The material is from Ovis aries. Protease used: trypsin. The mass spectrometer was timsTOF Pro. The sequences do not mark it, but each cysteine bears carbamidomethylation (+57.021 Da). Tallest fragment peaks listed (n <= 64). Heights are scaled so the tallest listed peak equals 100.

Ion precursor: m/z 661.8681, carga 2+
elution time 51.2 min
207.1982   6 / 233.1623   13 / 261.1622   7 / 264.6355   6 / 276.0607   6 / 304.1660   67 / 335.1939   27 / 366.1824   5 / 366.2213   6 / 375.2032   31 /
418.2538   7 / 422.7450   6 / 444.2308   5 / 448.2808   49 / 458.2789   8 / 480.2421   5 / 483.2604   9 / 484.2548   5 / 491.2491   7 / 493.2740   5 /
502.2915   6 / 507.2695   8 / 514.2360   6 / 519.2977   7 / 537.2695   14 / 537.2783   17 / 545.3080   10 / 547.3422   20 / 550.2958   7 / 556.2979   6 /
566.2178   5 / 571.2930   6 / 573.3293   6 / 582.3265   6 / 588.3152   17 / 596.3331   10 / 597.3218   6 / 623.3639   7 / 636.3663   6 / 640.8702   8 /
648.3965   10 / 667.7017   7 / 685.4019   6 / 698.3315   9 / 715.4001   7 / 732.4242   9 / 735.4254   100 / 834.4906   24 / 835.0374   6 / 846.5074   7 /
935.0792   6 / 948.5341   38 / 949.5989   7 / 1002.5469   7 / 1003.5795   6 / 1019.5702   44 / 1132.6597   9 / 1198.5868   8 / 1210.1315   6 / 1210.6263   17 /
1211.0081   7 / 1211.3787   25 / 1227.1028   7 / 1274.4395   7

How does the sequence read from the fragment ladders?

The uncharged mass of the precursor at m/z 661.8681 (2+) is 1321.722 Da.

y series | from C-terminus | start H2O + H+ (19.018):
y 335.1939: +316.1761 = an open gap
y 448.2808: +113.0869 = L/I
y 547.3422: +99.0614 = V
y 648.3965: +101.0543 = T
y 735.4254: +87.0289 = S
y 834.4906: +99.0652 = V
y 948.5341: +114.0435 = N
y 1019.5702: +71.0361 = A
y 1132.6597: +113.0895 = L/I
Gap between the last y ion and the whole peptide (MH+): 190.07 = F with the terminal +43.01

Beginning at a proton (1.007), read the b ions from the N-terminus:
b2 304.1660: +303.1587 = possibly F + R
b3 375.2032: +71.0372 = A
b5 588.3152: +213.1120 = possibly G + R, or N + V

Together the steps give (carb)-FLANVSTVL[316.1761 Da], with each open stretch written as its mass. L stands for leucine or isoleucine, which have the same mass.

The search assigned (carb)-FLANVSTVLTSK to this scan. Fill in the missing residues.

- TSK: calculated 316.175, observed 316.1761
The whole peptide comes to 1321.724 Da, against 1321.722 measured.

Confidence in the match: 85%
Interpreted peaks:
335.1939 → y3
448.2808 → y4
547.3422 → y5
648.3965 → y6
735.4254 → y7
834.4906 → y8
948.5341 → y9
1019.5702 → y10
1132.6597 → y11
304.1660 → b2
375.2032 → b3
588.3152 → b5
1002.5469 → y10-NH3
571.2930 → b5-NH3